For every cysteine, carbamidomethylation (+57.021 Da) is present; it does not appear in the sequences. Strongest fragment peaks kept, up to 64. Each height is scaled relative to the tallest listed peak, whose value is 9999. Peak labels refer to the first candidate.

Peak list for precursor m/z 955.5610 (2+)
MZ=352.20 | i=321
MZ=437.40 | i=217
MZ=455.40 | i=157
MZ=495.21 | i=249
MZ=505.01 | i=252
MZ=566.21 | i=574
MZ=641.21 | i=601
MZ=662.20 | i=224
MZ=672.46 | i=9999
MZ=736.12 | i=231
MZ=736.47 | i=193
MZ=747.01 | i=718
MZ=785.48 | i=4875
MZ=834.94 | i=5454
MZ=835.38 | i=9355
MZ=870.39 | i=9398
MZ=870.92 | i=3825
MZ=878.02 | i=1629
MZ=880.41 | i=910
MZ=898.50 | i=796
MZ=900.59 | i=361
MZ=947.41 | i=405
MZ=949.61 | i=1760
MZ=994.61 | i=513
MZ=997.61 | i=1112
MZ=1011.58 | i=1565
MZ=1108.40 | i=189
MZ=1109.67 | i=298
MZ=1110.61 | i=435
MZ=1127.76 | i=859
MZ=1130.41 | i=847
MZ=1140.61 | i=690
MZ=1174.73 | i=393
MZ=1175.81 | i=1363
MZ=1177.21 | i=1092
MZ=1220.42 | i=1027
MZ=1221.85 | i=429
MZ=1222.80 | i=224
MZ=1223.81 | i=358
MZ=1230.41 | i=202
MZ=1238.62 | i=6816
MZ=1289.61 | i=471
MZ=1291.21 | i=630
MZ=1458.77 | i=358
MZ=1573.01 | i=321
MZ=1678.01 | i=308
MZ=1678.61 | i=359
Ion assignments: 672.46 (y6+) | 785.48 (y7+) | 898.50 (y8+) | 1011.58 (y9+) | 1174.73 (y10+) | 1289.61 (y11+) | 835.38 (y15++) | 870.39 (y16++) | 1238.62 (b12+) | 880.41 (y8-H2O+) | 994.61 (y9-NH3+) | 1108.40 (b11-NH3+)
Peptide call: AVAPNPADYIILPEVISK (90%)
Mods: none; Error: +26.9 ppm; Share of listed intensity explained: 62%; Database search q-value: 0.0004; Source protein: ABC-type transporter, periplasmic subunit family 3 (dsmv_3529, S7ULR5); Residues: 208-225; Precursor neutral mass: 1909.107 Da; Order not shown by the fragments: A1-V2, P4-A7, P13-K18

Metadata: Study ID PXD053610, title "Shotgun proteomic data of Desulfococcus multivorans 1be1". The sample comes from Desulfococcus multivorans DSM 2059. Sample conditions: strain: 1be1 (DSM 2059); material: cells; extract: whole-cell lysate, tryptic digest (soluble proteins, shotgun). Digestion protease: trypsin. Measurements were performed with Bruker Daltonics amaZon series as the instrument. Fragment masses are of low resolution, good to about 0.5 m/z.